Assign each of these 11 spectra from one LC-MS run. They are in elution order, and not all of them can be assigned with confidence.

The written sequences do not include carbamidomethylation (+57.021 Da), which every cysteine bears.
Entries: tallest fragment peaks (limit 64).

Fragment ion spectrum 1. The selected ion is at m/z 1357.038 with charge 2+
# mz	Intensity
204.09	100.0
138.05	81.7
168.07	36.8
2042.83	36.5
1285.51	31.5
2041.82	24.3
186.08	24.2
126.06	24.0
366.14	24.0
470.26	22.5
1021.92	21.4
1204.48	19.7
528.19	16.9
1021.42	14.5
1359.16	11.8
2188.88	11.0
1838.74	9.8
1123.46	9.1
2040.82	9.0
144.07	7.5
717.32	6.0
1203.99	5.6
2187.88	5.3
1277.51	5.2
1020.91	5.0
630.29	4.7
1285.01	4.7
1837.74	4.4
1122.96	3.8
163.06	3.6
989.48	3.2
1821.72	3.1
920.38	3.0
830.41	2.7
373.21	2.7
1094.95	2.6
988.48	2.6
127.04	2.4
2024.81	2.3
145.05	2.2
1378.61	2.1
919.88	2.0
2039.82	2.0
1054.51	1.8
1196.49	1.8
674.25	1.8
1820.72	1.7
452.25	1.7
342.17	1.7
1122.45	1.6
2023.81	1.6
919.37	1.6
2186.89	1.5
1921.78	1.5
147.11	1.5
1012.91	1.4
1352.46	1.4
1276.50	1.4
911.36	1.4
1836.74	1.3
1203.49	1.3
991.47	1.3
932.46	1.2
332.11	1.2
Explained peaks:
| m/z | ion |
|---|---|
| 147.11 | y1 +K |
| 373.21 | y3 +PE |
| 470.26 | y4 +P |
| 630.29 | y5 +C |
| 717.32 | y6 +S |
| 830.41 | y7 +L |
| 988.48 | y9 +GT |
| 332.11 | b3 +SDE |
| 452.25 | y4-18 |
| 138.05 | HexNAc fragment oxonium |
| 144.07 | HexNAc fragment oxonium |
| 168.07 | HexNAc-2H2O oxonium |
| 186.08 | HexNAc-H2O oxonium |
| 204.09 | HexNAc oxonium |
| 366.14 | HexHexNAc oxonium |
| 528.19 | Hex2HexNAc oxonium |
| 1836.74 | Y0 |
| 2039.82 | Y1 |
Assignment: SDEENCNGTLSCPPEK, glycosylated (about 876 Da of glycan, composition uncertain)
Est. probability: 0.90

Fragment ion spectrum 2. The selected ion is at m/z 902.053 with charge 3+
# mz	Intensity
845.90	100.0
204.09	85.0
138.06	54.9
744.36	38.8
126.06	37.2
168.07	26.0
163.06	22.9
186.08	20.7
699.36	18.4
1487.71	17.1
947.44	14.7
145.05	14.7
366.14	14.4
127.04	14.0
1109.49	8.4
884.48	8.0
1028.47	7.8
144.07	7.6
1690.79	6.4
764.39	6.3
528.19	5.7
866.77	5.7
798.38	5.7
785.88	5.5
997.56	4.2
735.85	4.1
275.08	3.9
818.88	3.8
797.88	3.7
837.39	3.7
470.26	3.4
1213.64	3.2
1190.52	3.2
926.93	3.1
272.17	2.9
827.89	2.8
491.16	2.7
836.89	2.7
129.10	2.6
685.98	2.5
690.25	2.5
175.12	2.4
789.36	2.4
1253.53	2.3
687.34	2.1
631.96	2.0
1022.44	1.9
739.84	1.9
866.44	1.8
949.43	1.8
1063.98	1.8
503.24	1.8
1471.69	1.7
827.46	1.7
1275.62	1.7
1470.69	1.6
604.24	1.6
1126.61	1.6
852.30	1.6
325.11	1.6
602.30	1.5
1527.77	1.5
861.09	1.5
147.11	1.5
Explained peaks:
| m/z | ion |
|---|---|
| 175.12 | y1 +R |
| 272.17 | y2 +P |
| 503.24 | y4 +AC |
| 699.36 | y6 +PV |
| 827.46 | y7 +K |
| 884.48 | y8 +G |
| 997.56 | y9 +I |
| 1126.61 | y10 +E |
| 1213.64 | y11 +S |
| 687.34 | y12(2+) +C |
| 275.08 | b2 +NC |
| 491.16 | b4 +SE |
| 604.24 | b5 +I |
| 789.36 | b7 +GK |
| 138.06 | HexNAc fragment oxonium |
| 144.07 | HexNAc fragment oxonium |
| 168.07 | HexNAc-2H2O oxonium |
| 186.08 | HexNAc-H2O oxonium |
| 204.09 | HexNAc oxonium |
| 366.14 | HexHexNAc oxonium |
| 528.19 | Hex2HexNAc oxonium |
| 631.96 | Y2(3+) |
| 685.98 | Y3(3+) |
| 744.36 | Y0(2+) |
| 845.90 | Y1(2+) |
| 947.44 | Y2(2+) |
| 1028.47 | Y3(2+) |
| 1109.49 | Y4(2+) |
| 1190.52 | Y5(2+) |
| 1487.71 | Y0 |
| 1690.79 | Y1 |
Assignment: N(HexNAc2Hex5)CSEIGKPVACPR
Est. probability: 0.90

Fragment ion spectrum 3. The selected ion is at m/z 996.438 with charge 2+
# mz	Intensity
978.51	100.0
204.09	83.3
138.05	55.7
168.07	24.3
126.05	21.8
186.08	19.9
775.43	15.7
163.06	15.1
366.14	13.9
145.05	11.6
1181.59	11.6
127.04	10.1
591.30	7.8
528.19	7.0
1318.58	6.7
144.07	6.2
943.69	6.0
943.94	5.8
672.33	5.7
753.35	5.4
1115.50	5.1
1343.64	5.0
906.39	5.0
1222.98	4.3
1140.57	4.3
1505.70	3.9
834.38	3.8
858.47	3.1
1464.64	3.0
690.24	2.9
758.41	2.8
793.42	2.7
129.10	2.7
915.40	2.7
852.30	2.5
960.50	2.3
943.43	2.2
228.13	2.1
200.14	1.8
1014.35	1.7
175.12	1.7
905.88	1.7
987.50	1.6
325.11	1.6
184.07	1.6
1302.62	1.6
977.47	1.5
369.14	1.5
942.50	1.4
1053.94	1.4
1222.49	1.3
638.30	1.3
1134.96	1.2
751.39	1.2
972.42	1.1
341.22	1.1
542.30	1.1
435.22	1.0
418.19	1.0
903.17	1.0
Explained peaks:
| m/z | ion |
|---|---|
| 435.22 | y4 |
| 228.13 | b2 +NL |
| 341.22 | b3 +L |
| 542.30 | b5 +NS |
| 129.10 | y1-18 |
| 418.19 | y4-17 |
| 200.14 | a2 |
| 138.05 | HexNAc fragment oxonium |
| 144.07 | HexNAc fragment oxonium |
| 168.07 | HexNAc-2H2O oxonium |
| 186.08 | HexNAc-H2O oxonium |
| 204.09 | HexNAc oxonium |
| 366.14 | HexHexNAc oxonium |
| 528.19 | Hex2HexNAc oxonium |
| 591.30 | Y2(2+) |
| 672.33 | Y3(2+) |
| 753.35 | Y4(2+) |
| 775.43 | Y0 |
| 834.38 | Y5(2+) |
| 978.51 | Y1 |
| 1181.59 | Y2 |
| 1343.64 | Y3 |
| 1505.70 | Y4 |
Assignment: NLLNSSK plus an N-glycan near 1216 Da; its composition is open
Est. probability: 0.90

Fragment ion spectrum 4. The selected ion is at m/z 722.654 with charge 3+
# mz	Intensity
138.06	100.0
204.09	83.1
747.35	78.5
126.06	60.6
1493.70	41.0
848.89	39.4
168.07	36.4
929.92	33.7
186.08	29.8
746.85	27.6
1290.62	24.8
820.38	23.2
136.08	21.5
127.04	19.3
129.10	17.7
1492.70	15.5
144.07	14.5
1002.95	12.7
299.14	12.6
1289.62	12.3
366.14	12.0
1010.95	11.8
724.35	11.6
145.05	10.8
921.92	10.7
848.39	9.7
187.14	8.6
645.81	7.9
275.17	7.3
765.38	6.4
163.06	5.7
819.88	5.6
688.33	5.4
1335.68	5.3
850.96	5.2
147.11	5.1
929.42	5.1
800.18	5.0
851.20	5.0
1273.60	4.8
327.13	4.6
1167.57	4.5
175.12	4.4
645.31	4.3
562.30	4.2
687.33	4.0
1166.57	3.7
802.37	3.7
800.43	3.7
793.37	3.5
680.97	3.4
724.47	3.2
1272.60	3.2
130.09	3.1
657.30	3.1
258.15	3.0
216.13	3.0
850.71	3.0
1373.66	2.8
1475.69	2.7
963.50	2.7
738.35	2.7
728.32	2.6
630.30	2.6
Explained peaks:
| m/z | ion |
|---|---|
| 147.11 | y1 +K |
| 562.30 | y5 |
| 963.50 | y9 |
| 327.13 | b2 +YY |
| 728.32 | b6 |
| 129.10 | y1-18 |
| 130.09 | y1-17 |
| 299.14 | a2 |
| 138.06 | HexNAc fragment oxonium |
| 144.07 | HexNAc fragment oxonium |
| 168.07 | HexNAc-2H2O oxonium |
| 186.08 | HexNAc-H2O oxonium |
| 204.09 | HexNAc oxonium |
| 366.14 | HexHexNAc oxonium |
| 645.31 | Y0(2+) |
| 746.85 | Y1(2+) |
| 819.88 | Y1+Fuc(2+) |
| 848.39 | Y2(2+) |
| 929.42 | Y3(2+) |
| 1289.62 | Y0 |
| 1492.70 | Y1 |
| 216.13 | internal-SK |
| 136.08 | immonium Y |
Assignment: YYGESKPFGN(HexNAc2Hex2Fuc1)K
Est. probability: 0.90

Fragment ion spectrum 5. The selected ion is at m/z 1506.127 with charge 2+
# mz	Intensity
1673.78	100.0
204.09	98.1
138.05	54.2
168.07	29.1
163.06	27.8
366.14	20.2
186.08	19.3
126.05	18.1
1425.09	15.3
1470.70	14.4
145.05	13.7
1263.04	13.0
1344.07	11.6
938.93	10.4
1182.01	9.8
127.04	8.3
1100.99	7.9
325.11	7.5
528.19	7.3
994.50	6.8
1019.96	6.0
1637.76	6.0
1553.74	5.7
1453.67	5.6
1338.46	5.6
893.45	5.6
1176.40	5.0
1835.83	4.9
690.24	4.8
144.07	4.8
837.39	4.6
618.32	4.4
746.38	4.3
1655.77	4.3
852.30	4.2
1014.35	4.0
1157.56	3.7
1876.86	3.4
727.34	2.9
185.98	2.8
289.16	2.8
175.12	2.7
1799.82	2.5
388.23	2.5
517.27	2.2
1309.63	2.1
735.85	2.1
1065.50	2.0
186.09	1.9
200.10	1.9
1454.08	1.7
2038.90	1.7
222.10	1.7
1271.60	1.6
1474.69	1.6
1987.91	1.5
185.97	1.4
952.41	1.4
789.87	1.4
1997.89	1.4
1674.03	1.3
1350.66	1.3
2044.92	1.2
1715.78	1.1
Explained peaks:
| m/z | ion |
|---|---|
| 175.12 | y1 +R |
| 289.16 | y2 +N |
| 388.23 | y3 +V |
| 517.27 | y4 +E |
| 618.32 | y5 +T |
| 746.38 | y6 +Q |
| 893.45 | y7 +F |
| 994.50 | y8 +T |
| 1157.56 | y9 +Y |
| 1271.60 | y10 +N |
| 200.10 | b2 +AQ |
| 138.05 | HexNAc fragment oxonium |
| 144.07 | HexNAc fragment oxonium |
| 168.07 | HexNAc-2H2O oxonium |
| 186.08 | HexNAc-H2O oxonium |
| 204.09 | HexNAc oxonium |
| 366.14 | HexHexNAc oxonium |
| 528.19 | Hex2HexNAc oxonium |
| 735.85 | Y0(2+) |
| 837.39 | Y1(2+) |
| 938.93 | Y2(2+) |
| 1019.96 | Y3(2+) |
| 1100.99 | Y4(2+) |
| 1182.01 | Y5(2+) |
| 1470.70 | Y0 |
| 1673.78 | Y1 |
| 1876.86 | Y2 |
| 2038.90 | Y3 |
Assignment: AQNYTFQTEVNR with an N-glycan of about 1541 Da, composition not settled
Est. probability: 0.90

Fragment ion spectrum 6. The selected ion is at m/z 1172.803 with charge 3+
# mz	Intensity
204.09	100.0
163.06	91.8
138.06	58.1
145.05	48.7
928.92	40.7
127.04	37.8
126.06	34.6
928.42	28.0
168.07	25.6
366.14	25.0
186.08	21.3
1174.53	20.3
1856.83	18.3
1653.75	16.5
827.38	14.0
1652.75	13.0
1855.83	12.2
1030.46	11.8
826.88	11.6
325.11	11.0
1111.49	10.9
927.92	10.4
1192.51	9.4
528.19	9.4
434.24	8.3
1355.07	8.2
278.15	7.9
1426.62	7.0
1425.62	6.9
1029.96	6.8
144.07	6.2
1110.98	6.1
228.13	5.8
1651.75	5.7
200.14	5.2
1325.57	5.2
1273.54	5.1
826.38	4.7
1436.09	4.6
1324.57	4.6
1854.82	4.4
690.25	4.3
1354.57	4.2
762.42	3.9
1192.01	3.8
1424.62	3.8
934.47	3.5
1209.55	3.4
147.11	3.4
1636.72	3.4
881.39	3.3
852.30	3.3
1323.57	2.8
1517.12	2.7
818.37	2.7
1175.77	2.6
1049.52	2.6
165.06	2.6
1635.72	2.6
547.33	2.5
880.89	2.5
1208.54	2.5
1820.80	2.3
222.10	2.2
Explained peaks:
| m/z | ion |
|---|---|
| 147.11 | y1 +K |
| 278.15 | y2 +M |
| 434.24 | y4 +GV |
| 547.33 | y5 +I |
| 762.42 | y7 +SQ |
| 934.47 | y9 +GD |
| 1208.54 | y11 +CN |
| 1323.57 | y12 +D |
| 1424.62 | y13 +T |
| 228.13 | b2 +NL |
| 200.14 | a2 |
| 138.06 | HexNAc fragment oxonium |
| 144.07 | HexNAc fragment oxonium |
| 168.07 | HexNAc-2H2O oxonium |
| 186.08 | HexNAc-H2O oxonium |
| 204.09 | HexNAc oxonium |
| 366.14 | HexHexNAc oxonium |
| 528.19 | Hex2HexNAc oxonium |
| 826.38 | Y0(2+) |
| 927.92 | Y1(2+) |
| 1651.75 | Y0 |
| 1854.82 | Y1 |
| 1209.55 | y11 13C |
Assignment: N(HexNAc2Hex9)LTDCNGDSQIGVMK
Est. probability: 0.90

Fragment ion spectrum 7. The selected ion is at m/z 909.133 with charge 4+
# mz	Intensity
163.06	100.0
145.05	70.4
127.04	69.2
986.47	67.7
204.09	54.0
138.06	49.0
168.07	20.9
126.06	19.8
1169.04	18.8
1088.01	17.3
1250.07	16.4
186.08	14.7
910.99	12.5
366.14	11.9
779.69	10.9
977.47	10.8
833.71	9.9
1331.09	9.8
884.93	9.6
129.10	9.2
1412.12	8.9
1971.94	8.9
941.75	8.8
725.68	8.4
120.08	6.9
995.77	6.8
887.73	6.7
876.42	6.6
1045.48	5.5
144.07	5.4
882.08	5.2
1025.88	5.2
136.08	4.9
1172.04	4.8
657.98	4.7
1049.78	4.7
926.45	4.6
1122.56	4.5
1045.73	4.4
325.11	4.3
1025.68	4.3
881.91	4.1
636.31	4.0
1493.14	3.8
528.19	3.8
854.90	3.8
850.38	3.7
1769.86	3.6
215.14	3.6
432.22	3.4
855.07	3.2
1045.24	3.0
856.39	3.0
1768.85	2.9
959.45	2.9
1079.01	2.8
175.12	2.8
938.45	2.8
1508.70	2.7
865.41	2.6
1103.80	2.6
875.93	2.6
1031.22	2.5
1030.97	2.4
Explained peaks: none made
Assignment: no confident match

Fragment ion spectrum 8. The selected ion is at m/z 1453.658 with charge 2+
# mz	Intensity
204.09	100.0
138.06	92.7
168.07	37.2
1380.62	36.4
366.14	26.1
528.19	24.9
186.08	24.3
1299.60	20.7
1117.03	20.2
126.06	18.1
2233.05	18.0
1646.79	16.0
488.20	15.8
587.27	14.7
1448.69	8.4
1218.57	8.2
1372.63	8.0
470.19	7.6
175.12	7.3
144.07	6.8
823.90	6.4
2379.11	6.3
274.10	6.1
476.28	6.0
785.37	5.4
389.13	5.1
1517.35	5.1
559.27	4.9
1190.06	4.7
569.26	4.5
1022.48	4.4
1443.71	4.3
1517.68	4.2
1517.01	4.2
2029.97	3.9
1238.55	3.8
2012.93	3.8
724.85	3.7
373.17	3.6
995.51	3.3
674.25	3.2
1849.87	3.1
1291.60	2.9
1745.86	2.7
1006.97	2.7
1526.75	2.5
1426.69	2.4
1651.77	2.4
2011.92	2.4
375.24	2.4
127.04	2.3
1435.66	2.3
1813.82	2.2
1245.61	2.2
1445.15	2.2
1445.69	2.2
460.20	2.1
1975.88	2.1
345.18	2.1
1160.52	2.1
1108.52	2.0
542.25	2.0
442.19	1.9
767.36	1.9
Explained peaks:
| m/z | ion |
|---|---|
| 175.12 | y1 +R |
| 375.24 | y3 +SI |
| 476.28 | y4 +T |
| 1245.61 | y11 |
| 1443.71 | y13 +PT |
| 373.17 | b4 |
| 488.20 | b5 +D |
| 587.27 | b6 +V |
| 785.37 | b8 +PT |
| 995.51 | b10 +PI |
| 1426.69 | y13-17 |
| 470.19 | b5-18 |
| 569.26 | b6-18 |
| 767.36 | b8-18 |
| 345.18 | a4 |
| 460.20 | a5 |
| 559.27 | a6 |
| 138.06 | HexNAc fragment oxonium |
| 144.07 | HexNAc fragment oxonium |
| 168.07 | HexNAc-2H2O oxonium |
| 186.08 | HexNAc-H2O oxonium |
| 204.09 | HexNAc oxonium |
| 366.14 | HexHexNAc oxonium |
| 528.19 | Hex2HexNAc oxonium |
| 1117.03 | Y1(2+) |
| 1190.06 | Y1+Fuc(2+) |
| 1218.57 | Y2(2+) |
| 1291.60 | Y2+Fuc(2+) |
| 1299.60 | Y3(2+) |
| 1380.62 | Y4(2+) |
| 2029.97 | Y0 |
| 2233.05 | Y1 |
| 2379.11 | Y1+Fuc |
| 274.10 | internal-DTG |
| 389.13 | internal-DTGD |
Assignment: VDTGDVPTPITDNN(HexNAc2Hex2Fuc1)DTSIR
Est. probability: 0.90

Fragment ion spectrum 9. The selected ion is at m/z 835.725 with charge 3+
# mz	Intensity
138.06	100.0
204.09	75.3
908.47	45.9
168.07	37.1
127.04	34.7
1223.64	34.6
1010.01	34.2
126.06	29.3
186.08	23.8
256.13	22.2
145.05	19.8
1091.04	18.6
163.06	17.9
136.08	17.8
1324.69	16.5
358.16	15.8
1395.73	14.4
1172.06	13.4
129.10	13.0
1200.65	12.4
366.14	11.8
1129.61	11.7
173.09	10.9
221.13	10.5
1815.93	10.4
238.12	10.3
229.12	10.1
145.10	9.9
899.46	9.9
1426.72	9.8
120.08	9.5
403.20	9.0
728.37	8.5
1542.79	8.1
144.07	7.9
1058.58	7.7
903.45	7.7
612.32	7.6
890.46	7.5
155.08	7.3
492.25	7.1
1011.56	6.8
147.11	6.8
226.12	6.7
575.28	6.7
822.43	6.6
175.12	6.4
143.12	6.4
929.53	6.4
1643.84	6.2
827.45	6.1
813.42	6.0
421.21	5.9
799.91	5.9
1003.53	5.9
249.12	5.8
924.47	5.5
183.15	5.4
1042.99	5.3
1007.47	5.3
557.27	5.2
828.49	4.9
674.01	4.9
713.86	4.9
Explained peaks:
| m/z | ion |
|---|---|
| 175.12 | y1 +R |
| 173.09 | b2 +AT |
| 421.21 | b4 +TF |
| 492.25 | b5 +A |
| 1324.69 | b13 |
| 1003.53 | y9-17 |
| 155.08 | b2-18 |
| 256.13 | b3-18 |
| 403.20 | b4-18 |
| 575.28 | b6-18 |
| 145.10 | a2 |
| 138.06 | HexNAc fragment oxonium |
| 144.07 | HexNAc fragment oxonium |
| 168.07 | HexNAc-2H2O oxonium |
| 186.08 | HexNAc-H2O oxonium |
| 204.09 | HexNAc oxonium |
| 366.14 | HexHexNAc oxonium |
| 908.47 | Y1(2+) |
| 1010.01 | Y2(2+) |
| 1091.04 | Y3(2+) |
| 1172.06 | Y4(2+) |
| 1815.93 | Y1 |
| 221.13 | internal-TF-28 |
| 249.12 | internal-TF |
| 120.08 | immonium F |
Assignment: ATTFATPDAIVHVN(HexNAc2Hex3)R
Est. probability: 0.90

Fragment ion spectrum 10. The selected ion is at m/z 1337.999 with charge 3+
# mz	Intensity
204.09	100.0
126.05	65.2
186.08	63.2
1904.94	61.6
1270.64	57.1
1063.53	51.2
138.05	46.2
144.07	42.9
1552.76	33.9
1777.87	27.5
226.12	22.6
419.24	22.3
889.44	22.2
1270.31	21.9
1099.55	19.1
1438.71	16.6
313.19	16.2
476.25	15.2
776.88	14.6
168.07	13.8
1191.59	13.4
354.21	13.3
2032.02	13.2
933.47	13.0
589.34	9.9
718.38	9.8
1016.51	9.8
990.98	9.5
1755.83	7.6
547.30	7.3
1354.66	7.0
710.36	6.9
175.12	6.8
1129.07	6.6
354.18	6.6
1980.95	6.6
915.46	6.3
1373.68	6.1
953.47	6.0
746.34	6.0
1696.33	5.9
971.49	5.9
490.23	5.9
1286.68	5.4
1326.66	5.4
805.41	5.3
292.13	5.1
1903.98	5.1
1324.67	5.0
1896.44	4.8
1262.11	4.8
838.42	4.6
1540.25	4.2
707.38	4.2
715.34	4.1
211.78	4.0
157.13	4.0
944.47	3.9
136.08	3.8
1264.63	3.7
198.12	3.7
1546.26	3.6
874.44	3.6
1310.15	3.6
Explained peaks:
| m/z | ion |
|---|---|
| 175.12 | y1 +R |
| 419.24 | y3 +PF |
| 547.30 | y4 +Q |
| 710.36 | y5 +Y |
| 838.42 | y6 +Q |
| 1063.53 | y8 +PQ |
| 1191.59 | y9 +Q |
| 1354.66 | y10 +Y |
| 1552.76 | y12 +PT |
| 776.88 | y12(2+) |
| 1777.87 | y14 +PQ |
| 889.44 | y14(2+) |
| 953.47 | y15(2+) +Q |
| 1262.11 | y20(2+) |
| 1438.71 | y23(2+) +PQK |
| 1546.26 | y25(2+) +SQ |
| 313.19 | b3 +ALQ |
| 476.25 | b4 +Y |
| 589.34 | b5 +I |
| 718.38 | b6 +E |
| 805.41 | b7 +S |
| 933.47 | b8 +Q |
| 1286.68 | b11 +PQK |
| 2032.02 | b17 |
| 1016.51 | b17(2+) |
| 1129.07 | b19(2+) +PQ |
| 1373.68 | b23(2+) |
| 944.47 | y15-18(2+) |
| 915.46 | b8-18 |
| 157.13 | a2 |
| 138.05 | HexNAc fragment oxonium |
| 144.07 | HexNAc fragment oxonium |
| 168.07 | HexNAc-2H2O oxonium |
| 186.08 | HexNAc-H2O oxonium |
| 204.09 | HexNAc oxonium |
| 1904.94 | Y0(2+) |
| 198.12 | internal-QP-28 |
| 226.12 | internal-QP |
| 292.13 | internal-QY |
| 354.18 | internal-QPQ |
| 354.21 | internal-PQK |
| 490.23 | internal-TYQP |
| 707.38 | internal-PQKPQQ |
| 715.34 | internal-PQPTYQ |
| 746.34 | internal-PQQTYQ |
| 136.08 | immonium Y |
Assignment: ALQYIESQPQKPQQTYQPQPTYQPQQYQPFR plus O-linked sugar of composition HexNAc1 (+203.079 Da), site not determined
Est. probability: 0.90

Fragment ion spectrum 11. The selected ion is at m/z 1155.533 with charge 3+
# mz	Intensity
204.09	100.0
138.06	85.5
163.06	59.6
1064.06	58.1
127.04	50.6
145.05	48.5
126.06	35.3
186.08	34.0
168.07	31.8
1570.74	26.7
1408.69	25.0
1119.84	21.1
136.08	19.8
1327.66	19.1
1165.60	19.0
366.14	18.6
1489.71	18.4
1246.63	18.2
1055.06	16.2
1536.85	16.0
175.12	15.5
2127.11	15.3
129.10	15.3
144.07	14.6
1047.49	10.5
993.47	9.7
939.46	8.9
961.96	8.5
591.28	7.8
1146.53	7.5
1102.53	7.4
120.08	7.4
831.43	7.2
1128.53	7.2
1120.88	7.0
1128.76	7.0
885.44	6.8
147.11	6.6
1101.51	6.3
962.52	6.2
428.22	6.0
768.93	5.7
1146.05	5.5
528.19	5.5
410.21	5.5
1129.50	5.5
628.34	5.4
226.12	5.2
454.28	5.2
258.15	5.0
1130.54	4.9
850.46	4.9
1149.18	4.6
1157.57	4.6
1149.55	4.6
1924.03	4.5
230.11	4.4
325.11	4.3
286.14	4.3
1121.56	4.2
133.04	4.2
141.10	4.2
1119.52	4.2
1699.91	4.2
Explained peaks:
| m/z | ion |
|---|---|
| 147.11 | y1 +K |
| 454.28 | y4 +HLG |
| 428.22 | b4 |
| 591.28 | b5 +Y |
| 129.10 | y1-18 |
| 410.21 | b4-18 |
| 138.06 | HexNAc fragment oxonium |
| 144.07 | HexNAc fragment oxonium |
| 168.07 | HexNAc-2H2O oxonium |
| 186.08 | HexNAc-H2O oxonium |
| 204.09 | HexNAc oxonium |
| 366.14 | HexHexNAc oxonium |
| 528.19 | Hex2HexNAc oxonium |
| 831.43 | Y3(3+) |
| 885.44 | Y4(3+) |
| 939.46 | Y5(3+) |
| 962.52 | Y0(2+) |
| 1064.06 | Y1(2+) |
| 1165.60 | Y2(2+) |
| 1246.63 | Y3(2+) |
| 1327.66 | Y4(2+) |
| 1408.69 | Y5(2+) |
| 1924.03 | Y0 |
| 2127.11 | Y1 |
| 136.08 | immonium Y |
Assignment: EGIQYPNQVNLTLHLGK with an N-glycan of about 1541 Da, composition not settled
Est. probability: 0.90

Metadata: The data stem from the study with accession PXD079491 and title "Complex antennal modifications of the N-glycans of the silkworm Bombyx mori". Sample organism: Bombyx mori. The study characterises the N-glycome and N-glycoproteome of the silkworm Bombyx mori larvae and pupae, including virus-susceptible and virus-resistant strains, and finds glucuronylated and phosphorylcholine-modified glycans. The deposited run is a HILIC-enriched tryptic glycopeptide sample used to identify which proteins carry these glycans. Sample details: extract: HILIC glycopeptide enrichment, trypsin in-solution digest. The protease used was trypsin. These are HCD spectra acquired on Q Exactive HF.